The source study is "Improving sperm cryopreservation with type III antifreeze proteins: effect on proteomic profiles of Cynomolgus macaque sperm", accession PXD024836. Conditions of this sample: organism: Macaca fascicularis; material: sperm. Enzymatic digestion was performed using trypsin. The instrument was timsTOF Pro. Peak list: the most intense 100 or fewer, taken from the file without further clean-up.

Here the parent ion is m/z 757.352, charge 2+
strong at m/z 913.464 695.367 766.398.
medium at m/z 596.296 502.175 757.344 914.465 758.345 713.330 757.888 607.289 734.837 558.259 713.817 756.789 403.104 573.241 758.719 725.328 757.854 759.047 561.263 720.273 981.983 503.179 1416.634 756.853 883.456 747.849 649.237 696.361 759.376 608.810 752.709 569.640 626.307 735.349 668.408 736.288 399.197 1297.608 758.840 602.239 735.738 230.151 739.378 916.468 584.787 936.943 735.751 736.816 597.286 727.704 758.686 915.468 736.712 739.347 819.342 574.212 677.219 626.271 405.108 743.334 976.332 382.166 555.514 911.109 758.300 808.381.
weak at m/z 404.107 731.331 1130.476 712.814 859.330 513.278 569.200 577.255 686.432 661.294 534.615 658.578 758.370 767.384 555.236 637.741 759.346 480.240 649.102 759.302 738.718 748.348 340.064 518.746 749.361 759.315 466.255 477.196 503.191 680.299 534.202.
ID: VDGN[Deamidated]DVFAVYNATK
Probability: 75%
Measured neutral mass: 1512.689 Da
Explained peaks:
- y5, 596.296
- y6, 695.367
- y7, 766.398
- y8, 913.464
- b5, 502.175
- b8, 819.342
- y2-18, 230.151
- internal DGN[Deamidated]D, 403.104
- internal DGN[Deamidated]D isotope, 404.107
- b5 isotope, 503.179
- y8 isotope, 914.465
- y8 2nd isotope, 915.468
- y8 3rd isotope, 916.468